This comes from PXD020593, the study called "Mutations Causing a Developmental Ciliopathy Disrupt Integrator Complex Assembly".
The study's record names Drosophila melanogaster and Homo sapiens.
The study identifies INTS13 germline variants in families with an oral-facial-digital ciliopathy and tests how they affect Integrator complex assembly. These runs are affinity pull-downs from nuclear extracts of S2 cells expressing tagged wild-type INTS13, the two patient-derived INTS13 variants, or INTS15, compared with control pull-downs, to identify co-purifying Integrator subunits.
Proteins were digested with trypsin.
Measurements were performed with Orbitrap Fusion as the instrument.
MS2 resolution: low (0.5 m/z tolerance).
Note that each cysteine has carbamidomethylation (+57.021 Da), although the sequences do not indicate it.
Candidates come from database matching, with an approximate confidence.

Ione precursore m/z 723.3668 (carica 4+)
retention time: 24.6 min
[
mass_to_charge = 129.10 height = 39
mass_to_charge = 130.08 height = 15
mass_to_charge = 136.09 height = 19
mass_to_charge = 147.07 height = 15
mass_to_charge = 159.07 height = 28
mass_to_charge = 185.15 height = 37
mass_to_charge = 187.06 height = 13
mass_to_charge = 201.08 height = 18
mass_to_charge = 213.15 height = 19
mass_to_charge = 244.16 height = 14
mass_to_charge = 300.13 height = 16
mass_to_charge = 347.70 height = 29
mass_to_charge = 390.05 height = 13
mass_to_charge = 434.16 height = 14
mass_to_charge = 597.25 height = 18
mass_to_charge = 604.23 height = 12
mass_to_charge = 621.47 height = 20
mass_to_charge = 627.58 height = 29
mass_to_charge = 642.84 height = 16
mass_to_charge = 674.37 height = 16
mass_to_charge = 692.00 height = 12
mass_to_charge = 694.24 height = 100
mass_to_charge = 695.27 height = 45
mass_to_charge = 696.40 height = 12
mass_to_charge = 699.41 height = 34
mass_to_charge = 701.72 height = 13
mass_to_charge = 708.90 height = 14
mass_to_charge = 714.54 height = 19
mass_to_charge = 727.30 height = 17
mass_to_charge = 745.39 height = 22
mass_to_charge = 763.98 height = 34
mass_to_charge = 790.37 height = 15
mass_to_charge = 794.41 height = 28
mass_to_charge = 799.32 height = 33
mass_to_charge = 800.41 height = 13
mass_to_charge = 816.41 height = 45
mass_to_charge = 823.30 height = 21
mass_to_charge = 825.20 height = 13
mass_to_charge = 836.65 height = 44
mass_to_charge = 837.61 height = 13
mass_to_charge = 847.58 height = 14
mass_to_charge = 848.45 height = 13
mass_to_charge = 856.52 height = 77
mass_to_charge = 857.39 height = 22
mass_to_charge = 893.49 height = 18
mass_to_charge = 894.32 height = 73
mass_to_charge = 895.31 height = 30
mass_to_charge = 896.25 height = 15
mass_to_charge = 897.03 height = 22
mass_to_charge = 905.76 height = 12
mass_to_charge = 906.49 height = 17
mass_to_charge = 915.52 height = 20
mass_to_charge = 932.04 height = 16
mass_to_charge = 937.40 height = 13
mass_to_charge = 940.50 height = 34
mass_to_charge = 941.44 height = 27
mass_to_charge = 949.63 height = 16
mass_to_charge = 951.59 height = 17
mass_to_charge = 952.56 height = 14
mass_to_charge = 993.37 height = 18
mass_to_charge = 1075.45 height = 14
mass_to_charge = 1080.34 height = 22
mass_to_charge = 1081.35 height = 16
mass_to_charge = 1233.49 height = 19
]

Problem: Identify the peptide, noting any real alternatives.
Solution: KLENEIKNEWLEANVSVAEPYESAK
Posterior probability: 99%

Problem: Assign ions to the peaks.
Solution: 694.24: y6; 856.52: b14++; 894.32: y8; 695.27: y6 13C; 129.10: y1-H2O; 940.50: b16-H2O++; 763.98: b12++; 699.41: b11++; 799.32: b13++; 895.31: y8 13C; 347.70: y6++; 159.07: immonium W; 897.03: y16++ or b15-H2O++; 1080.34: y10; 823.30: y7; 915.52: b24+++ or y24-H2O+++; 136.09: immonium Y; 597.25: y5; 201.08: y2-NH3; 993.37: y9; 727.30: b6; 949.63: b16++; 642.84: b10++; 1081.35: y10 13C; 147.07: y1; 790.37: b13-H2O++; 847.58: b14-H2O++; 434.16: y4; 905.76: b15++